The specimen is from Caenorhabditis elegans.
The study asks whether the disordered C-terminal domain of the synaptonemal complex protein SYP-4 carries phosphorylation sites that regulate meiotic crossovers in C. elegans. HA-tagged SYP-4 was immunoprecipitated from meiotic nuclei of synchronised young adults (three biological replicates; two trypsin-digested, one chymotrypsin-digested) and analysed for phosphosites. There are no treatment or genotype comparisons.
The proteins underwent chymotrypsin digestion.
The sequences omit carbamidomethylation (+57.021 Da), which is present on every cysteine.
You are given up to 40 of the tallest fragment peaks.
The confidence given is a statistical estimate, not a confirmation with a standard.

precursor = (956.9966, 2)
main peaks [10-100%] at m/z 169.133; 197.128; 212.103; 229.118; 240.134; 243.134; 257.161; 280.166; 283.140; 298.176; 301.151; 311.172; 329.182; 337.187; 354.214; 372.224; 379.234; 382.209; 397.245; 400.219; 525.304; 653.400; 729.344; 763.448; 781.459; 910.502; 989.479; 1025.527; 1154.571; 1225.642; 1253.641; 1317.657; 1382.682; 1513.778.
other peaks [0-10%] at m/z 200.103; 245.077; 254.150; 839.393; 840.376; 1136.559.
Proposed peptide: AAGTVPVTVQKQEDEVEL (probable, 90%)
Explained intensity: 54%
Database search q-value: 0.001
Taxon: Caenorhabditis elegans
Annotation: b4-H2O (283.140) | y13 (1513.778) | b5-H2O (382.209) | b4 (301.151) | y2-H2O (243.134) | int. PVTVQ (525.304) | int. TVP (298.176) | int. TVQ-H2O (311.172) | y8 (989.479) | int. PVTVQK (653.400) | y11 (1317.657) | int. TVQ (329.182) | a5 (372.224) | int. TVPV (397.245) | b5 (400.219) | int. TVP-H2O (280.166) | b3 (200.103)